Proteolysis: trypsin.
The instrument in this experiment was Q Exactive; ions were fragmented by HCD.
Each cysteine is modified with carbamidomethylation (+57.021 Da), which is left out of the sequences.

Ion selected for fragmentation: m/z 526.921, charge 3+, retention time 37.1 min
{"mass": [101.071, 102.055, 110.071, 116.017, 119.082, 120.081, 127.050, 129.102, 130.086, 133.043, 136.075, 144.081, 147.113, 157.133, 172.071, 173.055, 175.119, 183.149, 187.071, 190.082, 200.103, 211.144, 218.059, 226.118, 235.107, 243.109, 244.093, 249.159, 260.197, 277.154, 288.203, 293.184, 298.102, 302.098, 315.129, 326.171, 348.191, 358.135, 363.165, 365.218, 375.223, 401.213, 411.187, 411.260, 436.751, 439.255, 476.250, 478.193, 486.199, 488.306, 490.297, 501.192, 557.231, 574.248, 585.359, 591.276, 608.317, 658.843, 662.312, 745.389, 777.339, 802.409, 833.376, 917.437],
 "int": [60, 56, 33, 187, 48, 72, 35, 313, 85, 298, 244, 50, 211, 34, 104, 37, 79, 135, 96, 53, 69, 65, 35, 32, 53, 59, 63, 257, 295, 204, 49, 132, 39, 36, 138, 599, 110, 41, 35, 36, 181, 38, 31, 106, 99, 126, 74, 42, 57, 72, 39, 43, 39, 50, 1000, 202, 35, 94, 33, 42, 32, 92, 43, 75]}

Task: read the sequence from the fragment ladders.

Taking the precursor at m/z 526.921 with its charge of 3+, we get a neutral mass of 1577.741 Da.

The y ions, taken from the C-terminus, build up from water plus a proton (19.018):
y1 147.113: +128.095 = K
y2 260.197: +113.084 = L/I
y3 375.223: +115.026 = D
y4 488.306: +113.083 = L/I
y5 585.359: +97.053 = P
y6 745.389: +160.030 = C(+57.02)
y7 802.409: +57.020 = G
y8 917.437: +115.028 = D
Last y ion to MH+: 661.31 = a gap that this step does not resolve

b ladder, starting at 1.007 for a proton, read from the N-terminus:
b2 277.154: +276.147 = a gap that may be L/I + Y (this step gives no order)
b3 348.191: +71.037 = A
b4 476.250: +128.059 = Q
b5 591.276: +115.026 = D
b6 662.312: +71.036 = A
b7 777.339: +115.027 = D

Result: [gap 276.147]AQDADGCPLDLK, incomplete where a mass is shown. Leu and Ile weigh the same, so both are written L.

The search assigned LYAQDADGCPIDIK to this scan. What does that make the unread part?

The gap of 276.147 is LY, calculated 276.147.
Peptide mass: 1577.740 Da (calculated).

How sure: confident, 99%
Peak identities: [(147.113, "y1 +K"), (260.197, "y2 +I"), (375.223, "y3 +D"), (488.306, "y4 +I"), (585.359, "y5 +P"), (293.184, "y5²⁺"), (745.389, "y6 +C"), (802.409, "y7 +G"), (917.437, "y8 +D"), (277.154, "b2 +LY"), (348.191, "b3 +A"), (476.250, "b4 +Q"), (591.276, "b5 +D"), (662.312, "b6 +A"), (777.339, "b7 +D"), (129.102, "y1-H2O"), (130.086, "y1-NH3"), (574.248, "b5-NH3"), (249.159, "a2"), (173.055, "DG internal"), (183.149, "PI-CO internal"), (187.071, "DA internal"), (200.103, "AQ internal"), (211.144, "PI internal"), (218.059, "GC internal"), (235.107, "YA internal"), (244.093, "QD internal"), (302.098, "DAD internal"), (315.129, "AQD internal"), (326.171, "PID internal"), (363.165, "YAQ internal"), (439.255, "PIDI internal"), (478.193, "YAQD internal"), (486.199, "CPID internal"), (101.071, "imm(Q)"), (133.043, "imm(C(cam))"), (136.075, "imm(Y)")]